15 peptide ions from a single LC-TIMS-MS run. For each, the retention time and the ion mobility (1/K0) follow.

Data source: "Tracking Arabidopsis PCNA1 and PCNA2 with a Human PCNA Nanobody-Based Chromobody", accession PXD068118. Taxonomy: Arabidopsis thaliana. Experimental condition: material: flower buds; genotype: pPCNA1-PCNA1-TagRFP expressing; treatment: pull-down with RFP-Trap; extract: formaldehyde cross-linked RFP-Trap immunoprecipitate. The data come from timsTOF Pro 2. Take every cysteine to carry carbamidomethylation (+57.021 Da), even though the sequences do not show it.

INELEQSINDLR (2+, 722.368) RT 48.6 min; 1/K0 = 0.985
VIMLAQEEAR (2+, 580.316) RT 29.5 min; 1/K0 = 0.876
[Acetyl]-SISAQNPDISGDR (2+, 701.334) RT 24.7 min; 1/K0 = 0.984
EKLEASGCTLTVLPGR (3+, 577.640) RT 37.7 min; 1/K0 = 0.834
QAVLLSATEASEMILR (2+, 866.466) RT 71.4 min; 1/K0 = 1.097
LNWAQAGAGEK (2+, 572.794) RT 23.1 min; 1/K0 = 0.863
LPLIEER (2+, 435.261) RT 33.6 min; 1/K0 = 0.806
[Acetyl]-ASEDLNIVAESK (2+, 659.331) RT 42.7 min; 1/K0 = 0.954
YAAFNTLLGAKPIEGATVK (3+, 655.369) RT 57.5 min; 1/K0 = 0.856
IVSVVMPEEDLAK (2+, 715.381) RT 50.0 min; 1/K0 = 1.001
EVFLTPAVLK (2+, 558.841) RT 58.7 min; 1/K0 = 0.891
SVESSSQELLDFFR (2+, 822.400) RT 73.5 min; 1/K0 = 1.020
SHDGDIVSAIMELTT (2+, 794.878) RT 77.1 min; 1/K0 = 1.005
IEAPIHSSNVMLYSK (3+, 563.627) RT 38.0 min; 1/K0 = 0.804
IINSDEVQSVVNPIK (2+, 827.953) RT 46.9 min; 1/K0 = 1.056